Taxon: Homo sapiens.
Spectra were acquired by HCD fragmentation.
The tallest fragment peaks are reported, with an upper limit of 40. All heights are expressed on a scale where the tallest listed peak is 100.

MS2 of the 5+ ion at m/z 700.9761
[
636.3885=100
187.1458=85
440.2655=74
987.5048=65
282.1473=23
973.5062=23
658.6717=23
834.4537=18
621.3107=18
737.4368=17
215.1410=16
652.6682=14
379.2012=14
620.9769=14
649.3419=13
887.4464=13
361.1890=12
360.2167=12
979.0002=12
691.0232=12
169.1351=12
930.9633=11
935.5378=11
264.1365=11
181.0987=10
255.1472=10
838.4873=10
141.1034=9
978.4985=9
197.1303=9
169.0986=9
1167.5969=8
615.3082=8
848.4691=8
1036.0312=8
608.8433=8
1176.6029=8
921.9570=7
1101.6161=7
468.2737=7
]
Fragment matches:
- 440.2655: y4
- 636.3885: y6
- 737.4368: y7
- 838.4873: y8
- 935.5378: y9
- 468.2737: y9++
- 608.8433: y12++
- 973.5062: y27+++
- 215.1410: b2
- 255.1472: y2-NH3
- 360.2167: y7-H2O++
- 1101.6161: y11-H2O
- 197.1303: b2-H2O
- 187.1458: a2
- 141.1034: int(PA-CO)
- 169.0986: int(PA)
- 264.1365: int(PPS-H2O)
- 282.1473: int(PPS)
- 379.2012: int(PPPS)
Hits:
  TIPASLPRPDSPYSRPHDSLPPPSPTTPVPAPR, probability 90%
Monoisotopic mass: 3499.8212 Da
Error: +6.5 ppm
Share of listed intensity explained: 60%
Bonds covered: 8 of 32
Protein's organism: Homo sapiens
Residues whose order the peaks leave open: T1-I2, P3-L6, P7-P21, P22-S24, P28-V29, P30-R33